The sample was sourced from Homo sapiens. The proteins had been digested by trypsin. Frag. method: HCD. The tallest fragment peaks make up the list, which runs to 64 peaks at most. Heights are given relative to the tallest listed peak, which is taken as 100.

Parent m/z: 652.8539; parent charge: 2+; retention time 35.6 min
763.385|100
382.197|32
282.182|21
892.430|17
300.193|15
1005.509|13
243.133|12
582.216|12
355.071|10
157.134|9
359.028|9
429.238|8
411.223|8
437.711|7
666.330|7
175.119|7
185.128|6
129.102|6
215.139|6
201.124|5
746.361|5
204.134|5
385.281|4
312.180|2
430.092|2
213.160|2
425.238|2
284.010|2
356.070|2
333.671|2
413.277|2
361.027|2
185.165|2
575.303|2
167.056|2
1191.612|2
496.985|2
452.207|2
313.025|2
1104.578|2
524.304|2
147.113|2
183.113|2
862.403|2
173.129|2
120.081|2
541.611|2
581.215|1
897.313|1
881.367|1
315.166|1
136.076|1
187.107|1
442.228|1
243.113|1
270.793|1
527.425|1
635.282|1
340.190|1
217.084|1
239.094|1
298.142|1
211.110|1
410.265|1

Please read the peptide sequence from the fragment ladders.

The neutral mass of the precursor (m/z 652.8539, 2+) is 1303.693 Da.

y series, read from the C-terminus, beginning at water plus a proton (19.018):
y1 175.119: +156.101 = R
y2 312.180: +137.061 = H
y? 666.330: +354.150 = unidentified residues
y? 763.385: +97.055 = P
y? 892.430: +129.045 = E
y? 1005.509: +113.079 = L/I
y? 1104.578: +99.069 = V
y? 1191.612: +87.034 = S
The gap from the last y ion to the whole peptide (MH+) is 113.09, which corresponds to L/I

Series: b; read from: N-terminus; start: a proton (1.007):
b2 201.124: +200.117 = a gap, perhaps L/I + S, or T + V
b3 300.193: +99.069 = V
b4 413.277: +113.084 = L/I

So far the sequence reads LSVLEP[gap 354.150]HR, with masses in place of the unread parts. L is written for L/I.

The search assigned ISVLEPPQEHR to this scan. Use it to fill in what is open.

PQE weighs 354.154, for the gap of 354.150.
The whole peptide comes to 1303.688 Da, against 1303.693 measured.

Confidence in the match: confident
Annotated peaks:
y_6 763.385
y_6++ 382.197
b_3-H2O 282.182
y_7 892.430
b_3 300.193
y_8 1005.509
internal LE 243.133
internal SVLE 429.238
y_7-H2O++ 437.711
y_5 666.330
y_1 175.119
internal LE-CO 215.139
b_2 201.124
y_6-NH3 746.361
a_4 385.281
y_2 312.180
internal VL 213.160
y_5++ 333.671
b_4 413.277
internal VL-CO 185.165
y_10 1191.612
y_9 1104.578
b_5-H2O 524.304
b_2-H2O 183.113
a_2 173.129
internal SV 187.107
internal LEP 340.190